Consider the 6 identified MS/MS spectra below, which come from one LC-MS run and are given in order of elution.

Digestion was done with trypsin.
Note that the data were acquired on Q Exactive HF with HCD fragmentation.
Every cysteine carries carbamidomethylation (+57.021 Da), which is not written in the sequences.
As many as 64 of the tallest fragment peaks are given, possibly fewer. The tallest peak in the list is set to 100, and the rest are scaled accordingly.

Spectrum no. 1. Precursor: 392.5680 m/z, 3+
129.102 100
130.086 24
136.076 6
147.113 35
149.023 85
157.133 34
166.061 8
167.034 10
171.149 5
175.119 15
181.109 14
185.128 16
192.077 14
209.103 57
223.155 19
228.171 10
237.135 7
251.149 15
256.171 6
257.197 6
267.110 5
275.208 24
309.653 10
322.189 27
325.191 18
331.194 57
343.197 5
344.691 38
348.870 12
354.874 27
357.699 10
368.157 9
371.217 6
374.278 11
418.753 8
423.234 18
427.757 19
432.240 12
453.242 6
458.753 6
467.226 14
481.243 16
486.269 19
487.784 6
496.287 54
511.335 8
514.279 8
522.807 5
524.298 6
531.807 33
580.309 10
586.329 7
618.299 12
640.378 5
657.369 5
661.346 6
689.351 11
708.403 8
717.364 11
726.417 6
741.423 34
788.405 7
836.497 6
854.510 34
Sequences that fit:
1) IAHLTEHVKK, probability 99%
Chemical formula: C53H90N16O14; Calculated mass: 1174.6822 Da; Precursor mass error: -0.1 ppm; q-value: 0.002; Observed mass: 1174.682 Da
Assigned peaks:
129.102 100 y1-H2O
130.086 24 y1-NH3
136.076 6 ?
147.113 35 y1
149.023 85 ?
157.133 34 a2
166.061 8 ?
167.034 10 ?
171.149 5 ?
175.119 15 ?
181.109 14 ?
185.128 16 b2
192.077 14 ?
209.103 57 ?
223.155 19 ?
228.171 10 ?
237.135 7 ?
251.149 15 ?
256.171 6 y4^2+
257.197 6 y2-H2O
267.110 5 ?
275.208 24 y2
309.653 10 ?
322.189 27 b3
325.191 18 ?
331.194 57 y8^3+
343.197 5 ?
344.691 38 ?
348.870 12 ?
354.874 27 y9^3+
357.699 10 ?
368.157 9 int. TEH
371.217 6 y6^2+
374.278 11 y3
418.753 8 y7-H2O^2+
423.234 18 int. AHLT
427.757 19 y7^2+
432.240 12 ?
453.242 6 ?
458.753 6 ?
467.226 14 int. TEHV
481.243 16 int. HLTE
486.269 19 ?
487.784 6 ?
496.287 54 y8^2+
511.335 8 y4
514.279 8 ?
522.807 5 y9-H2O^2+
524.298 6 ?
531.807 33 y9^2+
580.309 10 ?
586.329 7 ?
618.299 12 ?
640.378 5 y5
657.369 5 ?
661.346 6 ?
689.351 11 ?
708.403 8 ?
717.364 11 ?
726.417 6 ?
741.423 34 y6
788.405 7 ?
836.497 6 y7-H2O
854.510 34 y7

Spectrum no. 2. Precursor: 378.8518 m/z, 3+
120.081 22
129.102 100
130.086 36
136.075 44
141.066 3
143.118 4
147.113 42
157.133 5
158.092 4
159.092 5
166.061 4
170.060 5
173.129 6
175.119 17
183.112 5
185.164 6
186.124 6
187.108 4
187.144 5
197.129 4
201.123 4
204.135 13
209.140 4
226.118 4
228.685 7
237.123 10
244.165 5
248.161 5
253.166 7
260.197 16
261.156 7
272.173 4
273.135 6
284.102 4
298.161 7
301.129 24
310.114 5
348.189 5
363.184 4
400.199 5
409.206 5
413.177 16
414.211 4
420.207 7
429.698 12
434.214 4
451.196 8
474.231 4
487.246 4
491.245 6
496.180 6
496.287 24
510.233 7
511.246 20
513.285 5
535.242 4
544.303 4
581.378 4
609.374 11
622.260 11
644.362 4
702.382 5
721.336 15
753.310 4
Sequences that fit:
1) LYHVSDSEGK, probability 95%
Chemical formula: C49H75N13O18; Calculated mass: 1133.5353 Da; Precursor mass error: -1.5 ppm; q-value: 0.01; Observed mass: 1133.534 Da
Assigned peaks:
120.081 22 ?
129.102 100 y1-H2O
130.086 36 y1-NH3
136.075 44 Y immonium
141.066 3 ?
143.118 4 ?
147.113 42 y1
157.133 5 ?
158.092 4 ?
159.092 5 ?
166.061 4 ?
170.060 5 ?
173.129 6 ?
175.119 17 ?
183.112 5 ?
185.164 6 ?
186.124 6 y2-H2O
187.108 4 y2-NH3
187.144 5 ?
197.129 4 ?
201.123 4 ?
204.135 13 y2
209.140 4 ?
226.118 4 ?
228.685 7 ?
237.123 10 ?
244.165 5 ?
248.161 5 ?
253.166 7 ?
260.197 16 ?
261.156 7 ?
272.173 4 ?
273.135 6 ?
284.102 4 ?
298.161 7 ?
301.129 24 ?
310.114 5 ?
348.189 5 ?
363.184 4 ?
400.199 5 int. YHV
409.206 5 ?
413.177 16 ?
414.211 4 b3
420.207 7 y4
429.698 12 y8^2+
434.214 4 ?
451.196 8 ?
474.231 4 ?
487.246 4 ?
491.245 6 ?
496.180 6 ?
496.287 24 ?
510.233 7 ?
511.246 20 ?
513.285 5 b4
535.242 4 y5
544.303 4 ?
581.378 4 ?
609.374 11 ?
622.260 11 y6
644.362 4 ?
702.382 5 ?
721.336 15 y7
753.310 4 ?

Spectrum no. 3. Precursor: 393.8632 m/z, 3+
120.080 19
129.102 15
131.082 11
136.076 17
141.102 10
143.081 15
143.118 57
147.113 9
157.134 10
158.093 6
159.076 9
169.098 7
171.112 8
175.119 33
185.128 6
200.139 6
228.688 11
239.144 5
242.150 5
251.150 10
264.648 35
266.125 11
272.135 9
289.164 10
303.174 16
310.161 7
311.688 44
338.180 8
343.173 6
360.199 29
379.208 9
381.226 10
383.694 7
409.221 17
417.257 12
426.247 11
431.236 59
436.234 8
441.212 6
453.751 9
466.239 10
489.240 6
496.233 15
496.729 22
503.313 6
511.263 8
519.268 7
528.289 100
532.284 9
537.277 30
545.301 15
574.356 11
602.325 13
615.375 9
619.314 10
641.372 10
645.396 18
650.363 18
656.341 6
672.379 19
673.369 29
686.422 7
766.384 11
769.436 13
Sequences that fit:
1) GIQDFSDKNR, probability 99%
Chemical formula: C49H78N16O18; Calculated mass: 1178.5680 Da; Precursor mass error: -0.2 ppm; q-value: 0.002; Observed mass: 1178.568 Da
Assigned peaks:
120.080 19 F immonium
129.102 15 ?
131.082 11 ?
136.076 17 ?
141.102 10 ?
143.081 15 ?
143.118 57 a2
147.113 9 ?
157.134 10 ?
158.093 6 y1-NH3
159.076 9 ?
169.098 7 ?
171.112 8 b2
175.119 33 y1
185.128 6 ?
200.139 6 ?
228.688 11 ?
239.144 5 ?
242.150 5 ?
251.150 10 ?
264.648 35 ?
266.125 11 ?
272.135 9 y2-NH3
289.164 10 y2
303.174 16 ?
310.161 7 y5^2+
311.688 44 ?
338.180 8 ?
343.173 6 ?
360.199 29 ?
379.208 9 ?
381.226 10 ?
383.694 7 y6^2+
409.221 17 ?
417.257 12 y3
426.247 11 ?
431.236 59 ?
436.234 8 ?
441.212 6 y7^2+
453.751 9 ?
466.239 10 ?
489.240 6 ?
496.233 15 y8-H2O^2+
496.729 22 y8-NH3^2+
503.313 6 ?
511.263 8 ?
519.268 7 ?
528.289 100 ?
532.284 9 y4
537.277 30 ?
545.301 15 ?
574.356 11 ?
602.325 13 ?
615.375 9 ?
619.314 10 y5
641.372 10 ?
645.396 18 ?
650.363 18 ?
656.341 6 ?
672.379 19 ?
673.369 29 ?
686.422 7 ?
766.384 11 y6
769.436 13 ?

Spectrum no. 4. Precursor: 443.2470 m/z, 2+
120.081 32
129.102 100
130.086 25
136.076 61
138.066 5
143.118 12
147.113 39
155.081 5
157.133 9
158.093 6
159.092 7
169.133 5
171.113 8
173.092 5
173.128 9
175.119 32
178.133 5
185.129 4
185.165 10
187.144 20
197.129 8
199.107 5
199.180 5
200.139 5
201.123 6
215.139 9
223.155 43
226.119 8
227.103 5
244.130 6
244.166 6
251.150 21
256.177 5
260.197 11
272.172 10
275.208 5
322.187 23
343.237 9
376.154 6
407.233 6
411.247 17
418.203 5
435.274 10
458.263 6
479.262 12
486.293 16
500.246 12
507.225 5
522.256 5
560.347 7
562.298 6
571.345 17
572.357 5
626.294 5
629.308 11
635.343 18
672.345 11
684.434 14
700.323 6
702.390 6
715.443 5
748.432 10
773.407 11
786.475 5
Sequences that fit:
1) HIIDM[+15.9949]LK, probability 95%
Chemical formula: C39H68N10O11S; Calculated mass: 884.4790 Da; Precursor mass error: +0.5 ppm; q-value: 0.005; Observed mass: 884.479 Da
Assigned peaks:
120.081 32 ?
129.102 100 y1-H2O
130.086 25 y1-NH3
136.076 61 ?
138.066 5 ?
143.118 12 ?
147.113 39 y1
155.081 5 ?
157.133 9 ?
158.093 6 ?
159.092 7 ?
169.133 5 ?
171.113 8 ?
173.092 5 ?
173.128 9 ?
175.119 32 ?
178.133 5 ?
185.129 4 ?
185.165 10 ?
187.144 20 ?
197.129 8 ?
199.107 5 ?
199.180 5 ?
200.139 5 ?
201.123 6 ?
215.139 9 ?
223.155 43 a2
226.119 8 ?
227.103 5 ?
244.130 6 ?
244.166 6 ?
251.150 21 b2
256.177 5 ?
260.197 11 y2
272.172 10 ?
275.208 5 ?
322.187 23 ?
343.237 9 y3-CH4SO
376.154 6 int. IDM[+15.9949]
407.233 6 y3
411.247 17 parent-CH4SO^2+
418.203 5 ?
435.274 10 ?
458.263 6 y4-CH4SO
479.262 12 b4
486.293 16 ?
500.246 12 ?
507.225 5 ?
522.256 5 y4
560.347 7 ?
562.298 6 b5-CH4SO
571.345 17 y5-CH4SO
572.357 5 ?
626.294 5 b5
629.308 11 ?
635.343 18 y5
672.345 11 ?
684.434 14 y6-CH4SO
700.323 6 ?
702.390 6 ?
715.443 5 ?
748.432 10 y6
773.407 11 ?
786.475 5 ?

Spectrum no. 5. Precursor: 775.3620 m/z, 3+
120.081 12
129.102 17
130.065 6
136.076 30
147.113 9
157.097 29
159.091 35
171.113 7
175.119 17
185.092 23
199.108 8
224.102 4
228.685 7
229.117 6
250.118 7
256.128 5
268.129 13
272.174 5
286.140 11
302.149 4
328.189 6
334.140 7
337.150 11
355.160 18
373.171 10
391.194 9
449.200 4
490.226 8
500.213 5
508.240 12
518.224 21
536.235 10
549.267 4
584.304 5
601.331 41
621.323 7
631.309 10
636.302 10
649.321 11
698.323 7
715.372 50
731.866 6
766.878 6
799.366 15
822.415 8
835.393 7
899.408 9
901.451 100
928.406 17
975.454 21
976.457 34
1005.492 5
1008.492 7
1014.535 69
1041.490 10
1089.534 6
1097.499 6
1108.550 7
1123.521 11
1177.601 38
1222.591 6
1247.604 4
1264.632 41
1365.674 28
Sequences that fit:
1) LKEYSDYPTWLEYSAEMAK, probability 98%
Chemical formula: C107H154N22O34S; Calculated mass: 2323.0719 Da; Precursor mass error: -3.3 ppm; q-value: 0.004; Observed mass: 2323.064 Da
Assigned peaks:
120.081 12 ?
129.102 17 y1-H2O
130.065 6 ?
136.076 30 Y immonium
147.113 9 y1
157.097 29 ?
159.091 35 W immonium
171.113 7 ?
175.119 17 ?
185.092 23 ?
199.108 8 ?
224.102 4 ?
228.685 7 ?
229.117 6 ?
250.118 7 ?
256.128 5 ?
268.129 13 ?
272.174 5 ?
286.140 11 ?
302.149 4 ?
328.189 6 ?
334.140 7 ?
337.150 11 ?
355.160 18 ?
373.171 10 ?
391.194 9 ?
449.200 4 ?
490.226 8 b8-NH3^2+
500.213 5 ?
508.240 12 ?
518.224 21 ?
536.235 10 ?
549.267 4 y5
584.304 5 ?
601.331 41 ?
621.323 7 b5
631.309 10 ?
636.302 10 y6
649.321 11 ?
698.323 7 ?
715.372 50 ?
731.866 6 ?
766.878 6 ?
799.366 15 y7
822.415 8 ?
835.393 7 ?
899.408 9 b7
901.451 100 ?
928.406 17 y8
975.454 21 ?
976.457 34 ?
1005.492 5 ?
1008.492 7 ?
1014.535 69 ?
1041.490 10 y9
1089.534 6 ?
1097.499 6 ?
1108.550 7 ?
1123.521 11 ?
1177.601 38 ?
1222.591 6 ?
1247.604 4 ?
1264.632 41 ?
1365.674 28 ?
Looks chimeric with: SPTSYLWNPLSER, charge 2, m/z 775.39; its peaks: y1 175.12, b2 185.09, b3 286.14, b4 373.17, y3 391.19, b5 536.24, y5 601.33, b6 649.32, y6 715.37, b7 835.39, y7 901.45, y8 1014.54, y9 1177.60, y10 1264.63, y11 1365.67

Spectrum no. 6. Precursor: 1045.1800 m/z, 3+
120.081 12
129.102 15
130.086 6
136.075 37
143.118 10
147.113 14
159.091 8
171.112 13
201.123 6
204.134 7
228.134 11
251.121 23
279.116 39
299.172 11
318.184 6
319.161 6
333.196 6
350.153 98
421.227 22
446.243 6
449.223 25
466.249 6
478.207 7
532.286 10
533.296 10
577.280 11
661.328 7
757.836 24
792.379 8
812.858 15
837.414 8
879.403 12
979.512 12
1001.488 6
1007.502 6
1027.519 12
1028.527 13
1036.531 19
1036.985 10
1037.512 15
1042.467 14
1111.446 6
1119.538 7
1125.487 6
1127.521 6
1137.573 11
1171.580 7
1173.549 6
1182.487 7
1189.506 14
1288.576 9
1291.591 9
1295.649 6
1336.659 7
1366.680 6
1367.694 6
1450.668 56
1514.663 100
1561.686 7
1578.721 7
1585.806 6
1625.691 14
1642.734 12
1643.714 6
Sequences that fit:
1) LSYGVTGNNNVGDYVTIASATGPSYVTIDGK, probability 90%
Chemical formula: C137H213N35O49; Calculated mass: 3132.5251 Da; Precursor mass error: -2.2 ppm; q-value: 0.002; Observed mass: 3132.518 Da
Assigned peaks:
120.081 12 ?
129.102 15 y1-H2O
130.086 6 y1-NH3
136.075 37 Y immonium
143.118 10 ?
147.113 14 y1
159.091 8 ?
171.112 13 ?
201.123 6 b2
204.134 7 y2
228.134 11 ?
251.121 23 ?
279.116 39 ?
299.172 11 ?
318.184 6 ?
319.161 6 y3
333.196 6 ?
350.153 98 ?
421.227 22 ?
446.243 6 ?
449.223 25 ?
466.249 6 ?
478.207 7 ?
532.286 10 ?
533.296 10 y5
577.280 11 ?
661.328 7 ?
757.836 24 ?
792.379 8 b8
812.858 15 ?
837.414 8 ?
879.403 12 ?
979.512 12 y9
1001.488 6 ?
1007.502 6 ?
1027.519 12 ?
1028.527 13 ?
1036.531 19 y10
1036.985 10 ?
1037.512 15 ?
1042.467 14 ?
1111.446 6 ?
1119.538 7 b11
1125.487 6 ?
1127.521 6 ?
1137.573 11 y11
1171.580 7 y23^2+
1173.549 6 ?
1182.487 7 ?
1189.506 14 ?
1288.576 9 ?
1291.591 9 b13
1295.649 6 y13
1336.659 7 ?
1366.680 6 y14
1367.694 6 y14 isotope
1450.668 56 ?
1514.663 100 ?
1561.686 7 ?
1578.721 7 ?
1585.806 6 ?
1625.691 14 ?
1642.734 12 ?
1643.714 6 ?